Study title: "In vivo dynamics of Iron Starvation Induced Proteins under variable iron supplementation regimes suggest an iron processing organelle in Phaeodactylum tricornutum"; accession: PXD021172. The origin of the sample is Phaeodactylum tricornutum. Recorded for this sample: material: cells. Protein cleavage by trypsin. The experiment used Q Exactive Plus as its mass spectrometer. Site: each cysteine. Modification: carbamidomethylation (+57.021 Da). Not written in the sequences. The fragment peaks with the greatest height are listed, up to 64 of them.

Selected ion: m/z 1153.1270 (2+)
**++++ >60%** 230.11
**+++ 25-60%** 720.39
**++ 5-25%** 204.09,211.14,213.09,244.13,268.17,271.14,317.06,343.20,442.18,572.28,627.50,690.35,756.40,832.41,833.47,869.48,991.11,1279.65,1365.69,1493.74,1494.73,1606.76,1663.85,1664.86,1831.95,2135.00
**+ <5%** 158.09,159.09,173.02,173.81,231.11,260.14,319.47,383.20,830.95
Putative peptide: AAQMGILALMVHEQLGVSLIPN
Confidence: highly likely, 90%
Modified residues: none | Theoretical neutral mass: 2304.2334 Da | Precursor error: +2.6 ppm | Backbone bonds with an ion: 9 of 21 | Residues the ladder does not order: A1-Q3, M4-I6, L7-A8, M10-E13, L15-G16, V17-L19, P21-N22
Fragment ions: 230.11 [y2 +PN]; 343.20 [y3 +I]; 271.14 [b3 +AAQ]; 572.28 [b6 +MGI]; 756.40 [b8 +LA]; 869.48 [b9 +L]; 1365.69 [b13]; 1493.74 [b14 +Q]; 1663.85 [b16 +LG]; 213.09 [y2-NH3]; 442.18 [b5-NH3]; 1831.95 [b18-H2O]; 211.14 [IP internal]; 231.11 [MV internal]; 244.13 [GVS internal]; 1494.73 [b14 isotope]; 1664.86 [b16 isotope]